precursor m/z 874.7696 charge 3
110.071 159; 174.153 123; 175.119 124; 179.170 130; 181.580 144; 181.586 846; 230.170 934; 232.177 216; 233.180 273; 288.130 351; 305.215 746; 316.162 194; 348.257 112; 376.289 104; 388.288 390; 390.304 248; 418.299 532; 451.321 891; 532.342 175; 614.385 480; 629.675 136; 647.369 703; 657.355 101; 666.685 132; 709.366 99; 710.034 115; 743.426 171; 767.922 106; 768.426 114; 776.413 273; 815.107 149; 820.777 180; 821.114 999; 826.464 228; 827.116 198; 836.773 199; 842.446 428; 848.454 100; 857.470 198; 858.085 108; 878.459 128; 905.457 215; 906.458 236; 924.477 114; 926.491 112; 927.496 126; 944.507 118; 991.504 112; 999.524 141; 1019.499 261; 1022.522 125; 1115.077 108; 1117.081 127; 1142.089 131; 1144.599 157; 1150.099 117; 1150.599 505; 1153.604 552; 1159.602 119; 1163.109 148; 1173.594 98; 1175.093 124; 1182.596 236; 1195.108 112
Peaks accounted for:
- intact tag, 305.215
- a1, 390.304
- b1, 418.299
- y1, 451.321
- b2, 532.342
- y2, 614.385
- b3, 647.369
- y3, 743.426
- b4, 776.413
- y4, 857.470
- b5, 905.457
- b5 iso1, 906.458
- y5-H3PO4, 926.491
- y5-H3PO4 iso1, 927.496
- a6, 991.504
- b6, 1019.499
Proposed peptide: (tmtpro)-LNDEENM(ox)K(tmtpro)S(ph)NEYK(tmtpro), firm, 99%
Theoretical neutral mass: 2621.2866 Da; Precursor mass error: +0.1 ppm; Intensity explained: 34%; Cleavages seen: 10 of 12; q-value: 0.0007; Protein: Sox C-terminal domain-containing protein (PF3D7_1138000, Q8IHY4); Residues: 1017-1029; Organism: Plasmodium falciparum; Neutral mass: 2621.287 Da

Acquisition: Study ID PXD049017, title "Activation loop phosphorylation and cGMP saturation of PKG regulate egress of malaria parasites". Sample from Plasmodium falciparum 3D7. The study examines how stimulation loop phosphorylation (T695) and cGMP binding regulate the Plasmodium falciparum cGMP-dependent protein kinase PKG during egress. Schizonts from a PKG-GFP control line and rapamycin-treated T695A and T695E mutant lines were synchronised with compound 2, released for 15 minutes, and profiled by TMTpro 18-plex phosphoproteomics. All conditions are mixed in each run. Conditions of this sample: strain: 3D7; material: schizonts; treatment: compound 2 for 2 h then washout for 15 min; extract: phosphopeptides (SMOAC TiO2 and Fe-NTA), high pH reversed-phase fraction; tmt mix: PKG-GFP control, pkg T695A and pkg T695E lines (rapamycin treated), 3 biological x 2 technical replicates; fraction: 4. Proteolysis: trypsin. Precursors were fragmented using HCD; instrument: Orbitrap Eclipse.